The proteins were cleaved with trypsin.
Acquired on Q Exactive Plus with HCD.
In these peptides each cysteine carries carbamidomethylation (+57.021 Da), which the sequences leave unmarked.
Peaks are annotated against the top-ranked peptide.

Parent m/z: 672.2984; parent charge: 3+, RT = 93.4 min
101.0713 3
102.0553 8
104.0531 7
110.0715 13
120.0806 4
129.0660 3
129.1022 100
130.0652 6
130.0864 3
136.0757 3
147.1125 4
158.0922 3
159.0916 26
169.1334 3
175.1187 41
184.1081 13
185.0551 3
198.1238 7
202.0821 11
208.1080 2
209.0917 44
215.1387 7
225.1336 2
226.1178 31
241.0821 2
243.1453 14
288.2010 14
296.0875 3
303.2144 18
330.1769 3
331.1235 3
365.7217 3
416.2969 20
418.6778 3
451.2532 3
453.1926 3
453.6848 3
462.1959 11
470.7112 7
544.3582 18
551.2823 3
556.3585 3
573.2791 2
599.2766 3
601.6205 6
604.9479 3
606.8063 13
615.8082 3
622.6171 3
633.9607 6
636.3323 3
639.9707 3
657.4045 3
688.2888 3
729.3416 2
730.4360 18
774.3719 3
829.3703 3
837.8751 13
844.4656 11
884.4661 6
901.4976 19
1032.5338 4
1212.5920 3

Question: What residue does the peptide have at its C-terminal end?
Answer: R (arginine).

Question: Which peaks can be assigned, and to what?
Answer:
101.0713 → immonium Q
102.0553 → immonium E
104.0531 → immonium M
158.0922 → y1-NH3
159.0916 → immonium W
175.1187 → y1
202.0821 → internal SN
225.1336 → b2-H2O
226.1178 → b2-NH3
243.1453 → b2
303.2144 → y2
330.1769 → b3
331.1235 → internal SNE
365.7217 → y5^2
416.2969 → y3
451.2532 → y7^2
544.3582 → y4
551.2823 → y9-H3PO4^2
688.2888 → b6
730.4360 → y5
884.4661 → y7-NH3
901.4976 → y7
1032.5338 → y8

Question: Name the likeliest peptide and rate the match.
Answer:
  NKSNEDQS[Phospho]MGNWQIKR, probability 99%

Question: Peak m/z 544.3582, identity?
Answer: At m/z 544.3582: y4, corresponding to the last 4 residues (QIKR), charge 1+.

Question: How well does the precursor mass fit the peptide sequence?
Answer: Calculation gives m/z 672.2982, hence an error of +0.3 ppm.